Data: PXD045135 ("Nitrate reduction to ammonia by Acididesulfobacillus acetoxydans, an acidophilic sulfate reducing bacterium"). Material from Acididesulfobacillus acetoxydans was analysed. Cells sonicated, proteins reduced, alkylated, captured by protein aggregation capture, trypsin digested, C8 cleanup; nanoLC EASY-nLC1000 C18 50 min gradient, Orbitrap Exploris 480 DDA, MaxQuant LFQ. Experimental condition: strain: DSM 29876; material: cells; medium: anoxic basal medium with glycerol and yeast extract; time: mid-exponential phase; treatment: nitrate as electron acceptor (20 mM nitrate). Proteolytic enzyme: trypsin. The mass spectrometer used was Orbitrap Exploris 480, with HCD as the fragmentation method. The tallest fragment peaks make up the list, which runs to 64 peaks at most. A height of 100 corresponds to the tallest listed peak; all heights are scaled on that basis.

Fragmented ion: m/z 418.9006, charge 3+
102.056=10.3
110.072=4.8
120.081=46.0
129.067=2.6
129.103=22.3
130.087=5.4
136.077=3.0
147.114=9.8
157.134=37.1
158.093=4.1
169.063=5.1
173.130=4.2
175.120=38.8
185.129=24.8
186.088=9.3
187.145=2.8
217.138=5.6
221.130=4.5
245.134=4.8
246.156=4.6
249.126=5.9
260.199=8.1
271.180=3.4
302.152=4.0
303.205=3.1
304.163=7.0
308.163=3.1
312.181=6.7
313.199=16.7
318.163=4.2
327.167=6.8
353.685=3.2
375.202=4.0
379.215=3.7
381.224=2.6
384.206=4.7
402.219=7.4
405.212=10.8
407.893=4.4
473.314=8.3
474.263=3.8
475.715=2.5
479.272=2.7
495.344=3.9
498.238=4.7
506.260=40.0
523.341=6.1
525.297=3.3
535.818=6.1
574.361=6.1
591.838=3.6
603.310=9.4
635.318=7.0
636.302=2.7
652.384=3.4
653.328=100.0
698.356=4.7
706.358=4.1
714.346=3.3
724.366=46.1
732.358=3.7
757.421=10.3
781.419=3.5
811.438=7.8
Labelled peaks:
175.120  y1 +R
246.156  y2 +A
375.202  y3 +E
474.263  y4 +V
603.310  y5 +E
732.358  y6 +E
313.199  b3 +RGV
523.341  b5 +PL
652.384  b6 +E
781.419  b7 +E
158.093  y1-NH3
714.346  y6-H2O
495.344  a5
102.056  E immonium
Shortlist:
  RGVPLEEVEAR (0.99)
PTMs: none
Formula: C53H91N17O18
Mass error: +5.7 ppm
Explained intensity: 18%
Cleavages seen: 7 of 10
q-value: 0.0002
Protein match: 50S ribosomal protein L30e-like (DEACI_0605, A0A8S0W6L9)
Residues: 70-80
Taxon: Acididesulfobacillus acetoxydans
Neutral mass: 1253.680 Da